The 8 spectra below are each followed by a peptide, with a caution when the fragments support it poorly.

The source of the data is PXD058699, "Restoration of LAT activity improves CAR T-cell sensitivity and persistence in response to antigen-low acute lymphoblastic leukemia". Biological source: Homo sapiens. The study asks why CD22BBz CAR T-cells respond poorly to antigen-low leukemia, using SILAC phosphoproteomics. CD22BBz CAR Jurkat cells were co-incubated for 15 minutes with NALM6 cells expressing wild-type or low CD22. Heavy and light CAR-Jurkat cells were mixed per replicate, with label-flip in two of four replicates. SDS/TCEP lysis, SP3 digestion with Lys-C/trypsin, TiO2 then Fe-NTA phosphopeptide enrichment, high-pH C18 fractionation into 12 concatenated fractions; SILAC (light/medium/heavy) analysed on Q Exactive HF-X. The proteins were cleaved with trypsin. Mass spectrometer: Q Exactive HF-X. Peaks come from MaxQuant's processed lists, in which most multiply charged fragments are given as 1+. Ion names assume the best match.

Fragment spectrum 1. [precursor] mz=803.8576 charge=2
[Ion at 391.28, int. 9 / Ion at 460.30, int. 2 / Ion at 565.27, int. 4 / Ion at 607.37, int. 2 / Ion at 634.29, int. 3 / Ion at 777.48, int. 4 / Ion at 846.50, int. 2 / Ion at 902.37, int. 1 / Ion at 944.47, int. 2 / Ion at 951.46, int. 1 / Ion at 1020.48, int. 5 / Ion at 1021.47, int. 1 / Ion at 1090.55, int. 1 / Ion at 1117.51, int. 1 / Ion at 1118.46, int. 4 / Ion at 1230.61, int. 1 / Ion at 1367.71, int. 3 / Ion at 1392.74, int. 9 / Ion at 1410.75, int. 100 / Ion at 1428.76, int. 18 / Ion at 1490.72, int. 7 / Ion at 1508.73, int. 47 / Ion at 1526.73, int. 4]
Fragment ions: 391.28 [y3] | 565.27 [b5] | 902.37 [b8] | 460.30 [y4-H3PO4] | 607.37 [y5-H3PO4] | 777.48 [y7-H3PO4] | 944.47 [y8-H3PO4] | 634.29 [b6-H3PO4] | 951.46 [b9-H3PO4] | 1118.46 [b10-H3PO4]
Proposed peptides: {"ASR[+6.0201]EDS[+79.9663]GLFS[+79.9663]PIR[+6.0201]": "90%"}
Backbone bonds with an ion: 3 of 12
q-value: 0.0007
Precursor neutral mass: 1605.701 Da

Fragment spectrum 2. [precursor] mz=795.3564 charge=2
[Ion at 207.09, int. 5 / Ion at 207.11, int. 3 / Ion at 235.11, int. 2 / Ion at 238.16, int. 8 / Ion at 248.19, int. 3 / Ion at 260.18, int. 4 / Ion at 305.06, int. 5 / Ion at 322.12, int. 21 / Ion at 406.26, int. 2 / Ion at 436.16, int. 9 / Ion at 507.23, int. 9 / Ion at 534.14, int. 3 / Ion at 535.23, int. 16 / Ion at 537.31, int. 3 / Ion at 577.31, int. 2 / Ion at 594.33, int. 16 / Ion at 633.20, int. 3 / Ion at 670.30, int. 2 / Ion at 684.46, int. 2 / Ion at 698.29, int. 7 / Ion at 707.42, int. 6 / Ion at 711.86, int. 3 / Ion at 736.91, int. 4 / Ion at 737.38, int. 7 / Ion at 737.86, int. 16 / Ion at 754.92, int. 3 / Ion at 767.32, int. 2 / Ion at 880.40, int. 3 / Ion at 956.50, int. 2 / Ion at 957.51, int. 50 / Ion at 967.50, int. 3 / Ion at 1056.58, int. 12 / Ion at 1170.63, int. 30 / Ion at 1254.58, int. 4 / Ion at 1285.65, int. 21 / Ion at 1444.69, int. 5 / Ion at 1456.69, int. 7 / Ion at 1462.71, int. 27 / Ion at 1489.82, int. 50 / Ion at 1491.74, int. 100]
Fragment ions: 238.16 [y2] | 537.31 [y5] | 594.33 [y6] | 707.42 [y7] | 957.51 [y9] | 1056.58 [y10] | 1170.63 [y11] | 1285.65 [y12] | 711.86 [y13++] | 305.06 [b2] | 534.14 [b4] | 633.20 [b5] | 577.31 [y6-NH3] | 207.09 [b2-H3PO4] | 322.12 [b3-H3PO4] | 436.16 [b4-H3PO4] | 535.23 [b5-H3PO4] | 698.29 [b6-H3PO4] | 1254.58 [b12-H3PO4]
Proposed peptides: {"S[+79.9663]HDNVYSLGGLEGR[+6.0201]": "99%"}
Backbone bonds with an ion: 9 of 13
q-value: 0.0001
Precursor neutral mass: 1588.698 Da

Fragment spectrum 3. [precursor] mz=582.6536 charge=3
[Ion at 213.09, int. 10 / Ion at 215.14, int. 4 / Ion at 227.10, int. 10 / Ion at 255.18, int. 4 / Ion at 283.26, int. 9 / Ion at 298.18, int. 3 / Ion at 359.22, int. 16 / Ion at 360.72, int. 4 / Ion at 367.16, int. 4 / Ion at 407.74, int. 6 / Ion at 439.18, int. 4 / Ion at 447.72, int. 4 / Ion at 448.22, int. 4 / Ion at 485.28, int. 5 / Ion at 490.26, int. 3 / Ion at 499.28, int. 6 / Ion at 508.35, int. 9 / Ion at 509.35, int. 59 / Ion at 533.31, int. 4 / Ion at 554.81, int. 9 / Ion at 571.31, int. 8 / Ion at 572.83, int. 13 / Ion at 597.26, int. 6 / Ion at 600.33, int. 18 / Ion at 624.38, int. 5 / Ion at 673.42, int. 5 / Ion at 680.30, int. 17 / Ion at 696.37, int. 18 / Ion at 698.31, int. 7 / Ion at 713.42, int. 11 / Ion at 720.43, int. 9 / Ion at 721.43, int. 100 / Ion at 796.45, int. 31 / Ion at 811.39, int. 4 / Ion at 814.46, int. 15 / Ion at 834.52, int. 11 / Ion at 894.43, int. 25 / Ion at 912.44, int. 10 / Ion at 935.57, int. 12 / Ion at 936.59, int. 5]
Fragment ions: 283.26 [y2] | 509.35 [y4] | 255.18 [y4++] | 624.38 [y5] | 721.43 [y6] | 834.52 [y7] | 935.57 [y8] | 597.26 [b5] | 698.31 [b6] | 811.39 [b7] | 912.44 [b8] | 499.28 [b5-H3PO4] | 600.33 [b6-H3PO4] | 680.30 [b6-H2O] | 713.42 [b7-H3PO4] | 814.46 [b8-H3PO4] | 894.43 [b8-H2O] | 407.74 [b8-H3PO4++] | 447.72 [b8-H2O++] | 213.09 [int. PD] | 215.14 [int. TL] | 227.10 [int. PE] | 359.22 [int. PEK[+4.0251]] | 439.18 [int. PDPE] | 571.31 [int. PDPEK[+4.0251]] | 448.22 [b8-H2O++ 13C]
Proposed peptides: {"K[+4.0251]S[+79.9663]APETLTLPDPEK[+4.0251]K[+4.0251]": "99%"}
Backbone bonds with an ion: 8 of 14
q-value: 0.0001
Precursor neutral mass: 1744.939 Da

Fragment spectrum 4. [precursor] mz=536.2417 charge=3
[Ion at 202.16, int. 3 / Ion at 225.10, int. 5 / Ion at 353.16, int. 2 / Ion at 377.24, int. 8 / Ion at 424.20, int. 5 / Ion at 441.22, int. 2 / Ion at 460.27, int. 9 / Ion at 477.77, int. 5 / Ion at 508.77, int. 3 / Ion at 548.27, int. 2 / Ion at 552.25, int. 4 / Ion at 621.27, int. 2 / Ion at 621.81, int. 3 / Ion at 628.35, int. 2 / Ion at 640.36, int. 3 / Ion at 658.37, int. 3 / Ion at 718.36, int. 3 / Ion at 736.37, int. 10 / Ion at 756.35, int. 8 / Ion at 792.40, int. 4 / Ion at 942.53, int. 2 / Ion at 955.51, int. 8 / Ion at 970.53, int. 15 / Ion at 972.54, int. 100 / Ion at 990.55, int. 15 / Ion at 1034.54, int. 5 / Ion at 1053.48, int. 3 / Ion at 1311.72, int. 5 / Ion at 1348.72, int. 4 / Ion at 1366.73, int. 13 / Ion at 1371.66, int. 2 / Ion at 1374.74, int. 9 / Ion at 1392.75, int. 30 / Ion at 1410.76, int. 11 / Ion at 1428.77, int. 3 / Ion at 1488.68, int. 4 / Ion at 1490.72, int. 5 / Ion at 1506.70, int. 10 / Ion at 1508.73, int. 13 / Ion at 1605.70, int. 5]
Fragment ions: 377.24 [y3] | 756.35 [y6] | 353.16 [b3] | 424.20 [b4] | 552.25 [b5] | 460.27 [y4-H3PO4] | 658.37 [y6-H3PO4] | 1371.66 [y12-H3PO4] | 621.27 [b6-H3PO4]
Proposed peptides: {"HSQAQS[+79.9663]K[+4.0251]PTT[+79.9663]PEK[+4.0251]": "85%", "HSQAQS[+79.9663]K[+4.0251]PT[+79.9663]TPEK[+4.0251]": "5%"}
Backbone bonds with an ion: 5 of 12
Precursor neutral mass: 1605.703 Da

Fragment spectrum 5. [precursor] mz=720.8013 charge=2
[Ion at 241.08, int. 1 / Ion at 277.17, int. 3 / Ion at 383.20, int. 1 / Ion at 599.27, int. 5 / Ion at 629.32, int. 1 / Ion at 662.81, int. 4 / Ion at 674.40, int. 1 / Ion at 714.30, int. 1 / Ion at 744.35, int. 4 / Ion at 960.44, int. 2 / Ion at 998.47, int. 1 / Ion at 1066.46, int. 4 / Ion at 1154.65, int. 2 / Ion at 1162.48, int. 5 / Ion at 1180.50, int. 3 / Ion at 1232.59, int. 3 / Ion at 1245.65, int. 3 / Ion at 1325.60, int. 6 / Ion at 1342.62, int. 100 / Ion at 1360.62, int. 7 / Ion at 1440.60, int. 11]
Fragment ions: 383.20 [y3] | 599.27 [y5] | 714.30 [y6] | 277.17 [b2] | 1066.46 [y9-H3PO4] | 1180.50 [y10-H3PO4] | 629.32 [b5-H3PO4] | 744.35 [b6-H3PO4] | 960.44 [b8-H3PO4] | 1162.48 [b10-H3PO4] | 1440.60 [precursor]
Proposed peptides: {"R[+6.0201]NPWS[+79.9663]DSESDR[+6.0201]": "99%"}
Backbone bonds with an ion: 4 of 10
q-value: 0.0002
Precursor neutral mass: 1439.588 Da

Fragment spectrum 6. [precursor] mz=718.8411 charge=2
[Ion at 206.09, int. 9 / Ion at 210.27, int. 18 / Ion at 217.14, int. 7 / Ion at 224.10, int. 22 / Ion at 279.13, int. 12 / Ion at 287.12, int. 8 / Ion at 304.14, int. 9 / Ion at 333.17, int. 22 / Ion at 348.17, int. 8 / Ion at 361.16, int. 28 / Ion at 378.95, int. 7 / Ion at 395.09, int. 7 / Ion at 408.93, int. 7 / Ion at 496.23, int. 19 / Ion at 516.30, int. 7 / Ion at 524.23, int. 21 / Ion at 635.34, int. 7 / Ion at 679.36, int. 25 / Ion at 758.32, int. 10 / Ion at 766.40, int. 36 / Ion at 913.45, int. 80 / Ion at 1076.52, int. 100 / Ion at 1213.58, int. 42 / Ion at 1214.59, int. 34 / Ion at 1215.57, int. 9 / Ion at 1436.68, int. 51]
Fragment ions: nothing assigned
Proposed peptides: no confident match
Precursor neutral mass: 1435.668 Da

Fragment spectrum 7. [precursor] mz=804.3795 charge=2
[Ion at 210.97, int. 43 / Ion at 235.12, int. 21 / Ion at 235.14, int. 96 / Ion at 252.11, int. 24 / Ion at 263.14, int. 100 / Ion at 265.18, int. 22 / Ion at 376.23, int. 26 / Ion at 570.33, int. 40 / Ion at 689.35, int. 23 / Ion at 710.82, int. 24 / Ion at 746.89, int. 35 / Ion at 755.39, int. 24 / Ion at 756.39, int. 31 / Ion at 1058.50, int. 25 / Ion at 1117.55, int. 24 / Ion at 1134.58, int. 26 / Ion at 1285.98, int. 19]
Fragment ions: 265.18 [y2] | 570.33 [y5] | 263.14 [b2] | 376.23 [b3] | 1134.58 [y11-H3PO4] | 235.14 [a2] | 755.39 [precursor-H3PO4++] | 252.11 [int. HN]
Proposed peptides: {"VYISSPHSS[+79.9663]PAHNK[+4.0251]": "45%", "VYISS[+79.9663]PHSSPAHNK[+4.0251]": "15%", "anything else": "40%"}
Precursor neutral mass: 1606.744 Da

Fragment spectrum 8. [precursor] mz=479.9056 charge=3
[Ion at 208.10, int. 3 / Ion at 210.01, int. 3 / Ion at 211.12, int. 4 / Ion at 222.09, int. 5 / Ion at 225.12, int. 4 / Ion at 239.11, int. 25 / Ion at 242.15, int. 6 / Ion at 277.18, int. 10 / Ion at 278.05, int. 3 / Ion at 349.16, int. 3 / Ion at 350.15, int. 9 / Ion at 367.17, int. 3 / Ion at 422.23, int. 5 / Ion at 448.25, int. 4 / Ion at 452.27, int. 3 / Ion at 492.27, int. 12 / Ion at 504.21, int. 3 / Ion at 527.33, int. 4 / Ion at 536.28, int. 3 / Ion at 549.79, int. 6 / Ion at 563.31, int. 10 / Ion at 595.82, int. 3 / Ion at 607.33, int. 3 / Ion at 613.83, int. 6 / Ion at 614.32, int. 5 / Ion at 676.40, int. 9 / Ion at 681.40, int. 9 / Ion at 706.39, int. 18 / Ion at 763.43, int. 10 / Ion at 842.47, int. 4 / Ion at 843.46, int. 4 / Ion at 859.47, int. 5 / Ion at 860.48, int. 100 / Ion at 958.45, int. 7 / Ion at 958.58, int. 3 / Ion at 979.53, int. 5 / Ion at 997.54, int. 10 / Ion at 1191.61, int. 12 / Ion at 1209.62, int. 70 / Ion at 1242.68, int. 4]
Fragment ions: 958.45 [y9] | 242.15 [b2] | 277.18 [y3-H3PO4] | 492.27 [y5-H3PO4] | 563.31 [y6-H3PO4] | 676.40 [y7-H3PO4] | 763.43 [y8-H3PO4] | 860.48 [y9-H3PO4] | 997.54 [y10-H3PO4] | 549.79 [y11-H3PO4++] | 613.83 [y12-H3PO4++] | 225.12 [b2-NH3] | 211.12 [int. TH-CO] | 239.11 [int. TH] | 349.16 [int. QTH-H2O] | 367.17 [int. QTH]
Proposed peptides: {"LQTHPSLASQGS[+79.9663]K[+4.0251]": "60%", "LQTHPSLAS[+79.9663]QGSK[+4.0251]": "40%"}
Precursor neutral mass: 1436.695 Da